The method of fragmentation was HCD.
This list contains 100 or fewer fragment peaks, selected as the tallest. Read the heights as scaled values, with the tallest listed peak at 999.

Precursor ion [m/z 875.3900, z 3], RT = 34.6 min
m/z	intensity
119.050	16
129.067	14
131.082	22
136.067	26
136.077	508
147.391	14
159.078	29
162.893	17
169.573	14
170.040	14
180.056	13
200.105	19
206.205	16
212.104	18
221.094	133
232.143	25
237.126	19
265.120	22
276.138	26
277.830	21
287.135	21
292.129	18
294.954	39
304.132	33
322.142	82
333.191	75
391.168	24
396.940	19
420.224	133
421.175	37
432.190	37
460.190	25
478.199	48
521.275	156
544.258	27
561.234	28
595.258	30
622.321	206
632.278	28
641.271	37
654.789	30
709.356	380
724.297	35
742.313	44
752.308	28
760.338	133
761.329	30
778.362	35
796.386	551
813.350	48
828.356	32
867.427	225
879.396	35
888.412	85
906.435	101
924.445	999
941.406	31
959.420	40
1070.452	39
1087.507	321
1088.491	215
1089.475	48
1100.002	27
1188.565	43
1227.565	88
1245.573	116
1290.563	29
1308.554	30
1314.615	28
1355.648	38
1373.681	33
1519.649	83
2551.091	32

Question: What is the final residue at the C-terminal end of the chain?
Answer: Arginine [R].

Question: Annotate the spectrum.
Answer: y2 +GR at 232.143 | y3 +T at 333.191 | y4 +S at 420.224 | y5 +T at 521.275 | y6 +T at 622.321 | y7 +S at 709.356 | y8 +S at 796.386 | y9 +A at 867.427 | y10 +G at 924.445 | y11 +Y at 1087.507 | y11++ at 544.258 | y12 +T at 1188.565 | y13 +G at 1245.573 | b2 +YG at 221.094 | b3 +T at 322.142 | b9 at 959.420 | b12 +EYG at 1308.554 | y10-H2O at 906.435 | y13-H2O at 1227.565 | y16-NH3++ at 760.338 | y18-H2O++ at 888.412 | b3-H2O at 304.132 | b4-H2O at 391.168 | b5-H2O at 478.199 | b7-H2O at 742.313 | b8-H2O at 813.350 | b9-H2O at 941.406 | b10-H2O at 1070.452 | b15-H2O at 1519.649 | internal GA at 129.067 | internal GT-CO at 131.082 | internal GT at 159.078 | internal AQ at 200.105 | internal YT-CO at 237.126 | internal YT at 265.120 | internal GAGT at 287.135 | internal YGA at 292.129 | internal QEY at 421.175 | imm Y at 136.077

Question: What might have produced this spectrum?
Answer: YGTSSYTAQEYGAGTYGASSTTSTGR
How sure: very high, 99%
Runners-up: none in contention

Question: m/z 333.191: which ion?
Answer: Ion y3 is the peak at m/z 333.191: the last 3 residues (TGR), charge 1+.